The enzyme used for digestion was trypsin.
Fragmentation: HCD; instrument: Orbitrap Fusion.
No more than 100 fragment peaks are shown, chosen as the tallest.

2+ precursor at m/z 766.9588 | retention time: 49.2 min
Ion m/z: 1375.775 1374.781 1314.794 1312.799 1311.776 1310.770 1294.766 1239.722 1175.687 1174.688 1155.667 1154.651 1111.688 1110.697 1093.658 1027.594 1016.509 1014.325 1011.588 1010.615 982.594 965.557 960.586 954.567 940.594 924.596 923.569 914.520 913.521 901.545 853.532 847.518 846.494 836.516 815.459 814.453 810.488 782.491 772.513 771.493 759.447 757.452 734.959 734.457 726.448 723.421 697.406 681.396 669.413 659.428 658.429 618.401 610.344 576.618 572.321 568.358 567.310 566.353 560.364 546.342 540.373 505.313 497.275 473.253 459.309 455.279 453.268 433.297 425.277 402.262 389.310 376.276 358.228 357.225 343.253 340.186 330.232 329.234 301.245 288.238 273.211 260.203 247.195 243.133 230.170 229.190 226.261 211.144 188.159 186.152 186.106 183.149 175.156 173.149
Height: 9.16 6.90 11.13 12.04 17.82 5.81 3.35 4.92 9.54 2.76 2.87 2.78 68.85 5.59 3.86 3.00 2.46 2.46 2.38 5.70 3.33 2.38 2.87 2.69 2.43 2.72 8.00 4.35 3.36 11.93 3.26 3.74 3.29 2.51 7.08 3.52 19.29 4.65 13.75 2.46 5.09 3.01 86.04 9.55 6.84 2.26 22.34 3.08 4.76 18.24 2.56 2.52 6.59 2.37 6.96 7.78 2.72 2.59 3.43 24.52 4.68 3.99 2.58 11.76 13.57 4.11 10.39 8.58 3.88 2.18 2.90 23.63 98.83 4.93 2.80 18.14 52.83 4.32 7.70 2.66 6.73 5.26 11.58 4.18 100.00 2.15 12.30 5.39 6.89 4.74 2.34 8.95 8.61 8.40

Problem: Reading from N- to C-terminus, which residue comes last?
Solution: The residue is lysine (K).

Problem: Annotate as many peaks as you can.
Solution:
intact tag 230.170
a1 330.232
int. PIE 340.186
b1 358.228
y1 376.276
int. PIEL 453.268
b2 455.279
y2-CH4SO 459.309
a3 540.373
y3-CH4SO 546.342
int. PIELL 566.353
b3 568.358
y3 610.344
y4-CH4SO 659.428
a4 669.413
b4 697.406
y4 723.421
p-CH4SO++ 734.959
y5-CH4SO 772.513
a5 782.491
b5 810.488
y5 836.516
b6 923.569
y6 965.557
b7 1010.615
y8-CH4SO 1111.688
y8 1175.687

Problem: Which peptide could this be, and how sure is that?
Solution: [TMT6plex]-QPIELLSM[Oxidation]K[TMT6plex]
Confidence in the match: very high
Close rivals: none in contention

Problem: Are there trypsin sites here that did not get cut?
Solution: Missed cleavages: none.

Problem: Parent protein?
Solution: Pre-mRNA-splicing factor SPF27 (BCAS2, O75934), residues 77 to 85.

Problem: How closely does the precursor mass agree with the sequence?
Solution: We calculate m/z 766.9597, so the error is -1.2 ppm.